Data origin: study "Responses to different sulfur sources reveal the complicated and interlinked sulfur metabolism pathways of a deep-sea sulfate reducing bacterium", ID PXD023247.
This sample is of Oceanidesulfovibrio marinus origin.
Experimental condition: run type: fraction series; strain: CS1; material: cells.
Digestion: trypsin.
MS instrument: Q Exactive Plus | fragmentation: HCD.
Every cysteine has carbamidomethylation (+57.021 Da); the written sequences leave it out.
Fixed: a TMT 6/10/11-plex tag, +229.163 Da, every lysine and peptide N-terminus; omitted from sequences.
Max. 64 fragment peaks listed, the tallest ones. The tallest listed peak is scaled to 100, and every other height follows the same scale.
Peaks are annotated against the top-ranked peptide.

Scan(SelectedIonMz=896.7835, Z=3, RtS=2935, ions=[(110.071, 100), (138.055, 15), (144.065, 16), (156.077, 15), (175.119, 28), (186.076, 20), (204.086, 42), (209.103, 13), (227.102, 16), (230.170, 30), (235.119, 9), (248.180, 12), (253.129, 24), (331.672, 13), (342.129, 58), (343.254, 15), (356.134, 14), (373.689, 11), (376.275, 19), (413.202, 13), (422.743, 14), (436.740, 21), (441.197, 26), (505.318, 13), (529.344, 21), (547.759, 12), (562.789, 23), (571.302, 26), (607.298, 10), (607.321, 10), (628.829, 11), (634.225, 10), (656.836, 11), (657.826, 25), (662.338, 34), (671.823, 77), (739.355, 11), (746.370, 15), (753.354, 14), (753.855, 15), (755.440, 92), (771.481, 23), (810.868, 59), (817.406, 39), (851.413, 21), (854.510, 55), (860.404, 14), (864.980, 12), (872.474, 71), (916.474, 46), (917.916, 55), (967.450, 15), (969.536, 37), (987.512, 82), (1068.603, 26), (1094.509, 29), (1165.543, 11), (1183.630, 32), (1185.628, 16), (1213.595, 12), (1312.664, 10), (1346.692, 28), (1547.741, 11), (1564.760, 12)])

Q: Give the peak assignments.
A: 110.071: immonium H; 175.119: y1; 209.103: internal AH; 227.102: internal PE; 230.170: cleaved tag; 343.254: b1; 356.134: internal HW(diox); 441.197: internal DVPE; 529.344: y5; 562.789: b8^2; 634.225: internal HW(diox)YD; 671.823: b9^2; 746.370: b4; 753.354: b10^2; 753.855: b10^2 isotope; 755.440: y7; 810.868: b11^2; 817.406: b5; 851.413: y14^2; 854.510: y8; 860.404: b12^2; 916.474: b6; 917.916: b13^2; 967.450: b14^2; 969.536: y9; 987.512: b7; 1068.603: y10; 1165.543: b18^2; 1183.630: y11; 1346.692: y12; 1547.741: y13-NH3; 1564.760: y13

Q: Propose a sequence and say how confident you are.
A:
1. LNCEAVAHW(diox)YDVDVPEGIALR [0.90]

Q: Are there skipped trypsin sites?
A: Zero.

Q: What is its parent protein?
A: Class I SAM-dependent methyltransferase (E8L03_08670, A0ABX6NEI6), residues 96 to 116; the same sequence is also encoded elsewhere (other genes: 1).